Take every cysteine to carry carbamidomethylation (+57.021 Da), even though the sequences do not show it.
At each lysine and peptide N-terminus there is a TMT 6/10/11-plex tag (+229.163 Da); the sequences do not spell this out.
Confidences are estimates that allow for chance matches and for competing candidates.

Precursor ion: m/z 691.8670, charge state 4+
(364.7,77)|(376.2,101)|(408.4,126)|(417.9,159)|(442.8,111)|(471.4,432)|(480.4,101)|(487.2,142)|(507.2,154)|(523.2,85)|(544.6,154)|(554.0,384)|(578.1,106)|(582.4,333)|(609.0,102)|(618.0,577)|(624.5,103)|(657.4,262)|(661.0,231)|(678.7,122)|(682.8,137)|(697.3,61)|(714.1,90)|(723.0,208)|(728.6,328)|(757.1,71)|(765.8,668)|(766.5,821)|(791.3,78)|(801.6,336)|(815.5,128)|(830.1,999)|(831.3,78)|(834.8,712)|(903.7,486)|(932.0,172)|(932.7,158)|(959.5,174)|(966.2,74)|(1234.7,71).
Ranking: {"NSILASSGFGAPLPSSSQPLTFGSGR": "99%"}
Modifications: only the fixed ones
Calculated monoisotopic mass: 2763.4394 Da
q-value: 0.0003
Source protein: Lysine-specific demethylase 3B (KDM3B, Q7LBC6)
Protein positions: 464-489
Protein's organism: Homo sapiens
Observed mass: 2763.439 Da
Ions assigned: b5++ 364.7; y4 376.2; b6++ 408.4; y8++ 417.9; b8++ 480.4; y5 523.2; b3 544.6; b9++ 554.0; b10++ 582.4; b11++ 618.0; y6 624.5; b4 657.4; y13++ 661.0; b13-H2O++ 714.1; b13++ 723.0; b5 728.6; y15-H2O++ 757.1; y15++ 765.8; y16++ 801.6; b6 815.5; y17++ 830.1; y8 834.8; y18++ 903.7; y19++ 932.0; b8 959.5; b18++ 966.2; b11 1234.7

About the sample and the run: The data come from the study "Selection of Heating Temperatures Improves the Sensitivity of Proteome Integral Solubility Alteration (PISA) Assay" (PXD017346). Sample from Homo sapiens. Conditions of this sample: material: cell line lysate. The digest was prepared with trypsin. Fragmentation: CID; instrument: Orbitrap Fusion. Expect fragment mass errors of up to 0.5 m/z.